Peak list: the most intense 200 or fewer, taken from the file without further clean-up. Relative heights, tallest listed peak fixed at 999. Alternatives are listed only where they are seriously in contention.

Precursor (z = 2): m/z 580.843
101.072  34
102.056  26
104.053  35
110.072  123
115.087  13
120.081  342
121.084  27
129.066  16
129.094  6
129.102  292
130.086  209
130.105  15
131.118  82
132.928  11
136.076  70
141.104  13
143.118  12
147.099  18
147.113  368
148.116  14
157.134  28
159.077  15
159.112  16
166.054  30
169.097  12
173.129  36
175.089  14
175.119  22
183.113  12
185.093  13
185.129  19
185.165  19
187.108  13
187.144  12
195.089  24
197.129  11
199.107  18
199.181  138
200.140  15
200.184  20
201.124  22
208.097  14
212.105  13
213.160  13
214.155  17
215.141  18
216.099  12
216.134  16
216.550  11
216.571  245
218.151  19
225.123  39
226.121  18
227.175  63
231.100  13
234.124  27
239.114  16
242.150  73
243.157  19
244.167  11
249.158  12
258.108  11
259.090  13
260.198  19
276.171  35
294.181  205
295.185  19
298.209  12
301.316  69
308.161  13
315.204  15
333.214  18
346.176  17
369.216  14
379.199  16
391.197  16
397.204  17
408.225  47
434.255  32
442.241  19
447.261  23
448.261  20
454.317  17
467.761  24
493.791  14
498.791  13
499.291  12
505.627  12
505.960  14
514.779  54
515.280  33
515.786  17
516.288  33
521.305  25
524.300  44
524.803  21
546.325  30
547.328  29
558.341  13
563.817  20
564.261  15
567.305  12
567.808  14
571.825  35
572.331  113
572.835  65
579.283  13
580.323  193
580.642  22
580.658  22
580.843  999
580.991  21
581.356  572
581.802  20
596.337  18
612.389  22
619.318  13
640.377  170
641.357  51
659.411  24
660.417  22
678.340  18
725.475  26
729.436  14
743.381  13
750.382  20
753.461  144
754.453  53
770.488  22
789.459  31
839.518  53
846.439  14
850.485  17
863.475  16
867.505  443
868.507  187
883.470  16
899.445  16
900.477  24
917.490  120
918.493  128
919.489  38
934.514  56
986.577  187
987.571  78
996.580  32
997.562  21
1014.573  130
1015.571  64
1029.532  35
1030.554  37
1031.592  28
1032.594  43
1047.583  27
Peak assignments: y1 +K (147.11); y2 +F (294.18); y3 +N (408.23); y4 +I (521.31); y7 +RGE (863.48); y8 +A (934.51); y8++ (467.76); y9++ +L (524.30); b2 +IL (227.18); b3 +A (298.21); b4 +R (454.32); b6 +GE (640.38); b7 +I (753.46); b8 +N (867.51); b8++ (434.26); b9 +F (1014.57); y1-H2O (129.10); y1-NH3 (130.09); y2-H2O (276.17); y3-NH3 (391.20); y7-NH3 (846.44); y8-NH3 (917.49); b8-NH3 (850.49); a2 (199.18); a9 (986.58); prec-NH3++ (572.33); prec++ (580.84); internal-LA-CO (157.13); internal-LA (185.13); imm(E) (102.06); imm(F) (120.08); imm(F) M+1 (121.08); y1-H2O M+1 (130.11); y1 M+1 (148.12); a2 M+1 (200.18); y2 M+1 (295.19); y9++ M+1 (524.80); prec-NH3++ M+1 (572.84); b8 M+1 (868.51); y8-NH3 M+1 (918.49); y8-NH3 M+2 (919.49); b9 M+1 (1015.57)
What it could be: {"ILARGEINFK": "99%"}
Modifications: none | Chemical formula: C53H89N15O14 | Share of listed intensity explained: 58% | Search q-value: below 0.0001 | Neutral mass: 1159.671 Da

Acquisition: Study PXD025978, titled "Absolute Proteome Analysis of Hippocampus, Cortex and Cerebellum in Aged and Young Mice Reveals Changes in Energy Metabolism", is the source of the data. Sampled organism(s): Mus musculus. Experimental condition: strain: C57BL/10J; extract: SDS lysate, MED FASP LysC and trypsin digest. Proteolytic enzyme: trypsin. For these measurements the instrument was Q Exactive HF and fragmentation was done by HCD.